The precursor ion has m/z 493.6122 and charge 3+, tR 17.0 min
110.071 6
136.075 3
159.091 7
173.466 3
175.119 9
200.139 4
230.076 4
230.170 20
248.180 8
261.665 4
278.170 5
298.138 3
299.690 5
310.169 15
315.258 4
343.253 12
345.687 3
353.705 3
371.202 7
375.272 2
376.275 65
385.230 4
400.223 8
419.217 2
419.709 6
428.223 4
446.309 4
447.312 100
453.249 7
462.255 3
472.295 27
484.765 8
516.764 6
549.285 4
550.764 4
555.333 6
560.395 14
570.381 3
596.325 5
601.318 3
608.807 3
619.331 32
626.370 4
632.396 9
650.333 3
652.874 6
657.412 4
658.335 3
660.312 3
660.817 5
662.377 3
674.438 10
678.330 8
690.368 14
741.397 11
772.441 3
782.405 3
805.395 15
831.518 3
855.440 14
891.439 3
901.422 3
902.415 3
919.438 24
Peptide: (tmt)-IEM(ox)ADNLAK(tmt) (very strong)
Modified residues: a TMT 6/10/11-plex tag on the N-terminus, oxidation on M3 and a TMT 6/10/11-plex tag on K9 | Formula: C58[13C]8H113N13[15N]2O20S | Monoisotopic mass: 1477.8216 Da | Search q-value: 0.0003 | Source protein: Mitochondrial outer membrane protein porin (CTHT_0063120, G0SEB1) | Taxon: Chaetomium thermophilum | Residues whose order the peaks leave open: none
Peaks accounted for:
230.076,int DN
230.170,whole tag
315.258,a1
343.253,b1
376.275,y1
447.312,y2
472.295,b2
555.333,b3-64
560.395,y3
601.318,b3-18
619.331,b3
626.370,b4-64
657.412,y4-17
662.377,a4
674.438,y4
690.368,b4
741.397,b5-64
772.441,y5-17
805.395,b5
855.440,b6-64
891.439,a6
901.422,b6-18
902.415,b6-17
919.438,b6

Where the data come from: Sample: Thermochaetoides thermophila. Sample details: strain: CGMCC 3.17990; material: mycelium; medium: CCM medium; time: 3 days growth; temperature: 30, 50 and 55 °C mixed in one TMT set; fraction: 13. Enzymatic digestion was performed using trypsin. Instrument: Q Exactive Plus, HCD.